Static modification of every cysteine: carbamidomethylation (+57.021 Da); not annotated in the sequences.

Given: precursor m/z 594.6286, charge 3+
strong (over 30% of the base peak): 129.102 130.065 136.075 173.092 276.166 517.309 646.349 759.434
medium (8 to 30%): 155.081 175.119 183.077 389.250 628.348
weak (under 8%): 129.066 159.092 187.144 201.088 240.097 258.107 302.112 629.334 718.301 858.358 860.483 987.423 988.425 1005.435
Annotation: 136.075: imm(Y), 159.092: imm(W), 173.092: a2, 175.119: y1, 183.077: b2-H2O, 201.088: b2, 240.097: internal EQ-H2O, 258.107: internal EQ, 276.166: y2, 302.112: internal DW, 389.250: y3, 517.309: y4, 646.349: y5, 718.301: b6-H2O, 759.434: y6, 860.483: y7, 1005.435: b8-H2O
Putative IDs: {"EAEYKDWTIEQITR": "99%"}
Modified residues: none | Theoretical neutral mass: 1780.8632 Da | Share of listed intensity explained: 68% | Bonds covered: 8 of 13 | Source protein: Tryptophanase (tnaA, Q8XB34) | Organism: Escherichia coli | Measured neutral mass: 1780.864 Da | Order not fixed by the main ion series: E1-A2, E3-W7

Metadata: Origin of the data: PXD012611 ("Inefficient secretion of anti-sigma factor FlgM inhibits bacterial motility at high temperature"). Sample: Escherichia coli. The sample: run type: fraction series; material: cells; pool: peptides of all growth temperatures (37°C and 42°C); extract: high pH reversed-phase peptide fraction. Enzyme used for proteolysis: trypsin. For these measurements the instrument was Q Exactive.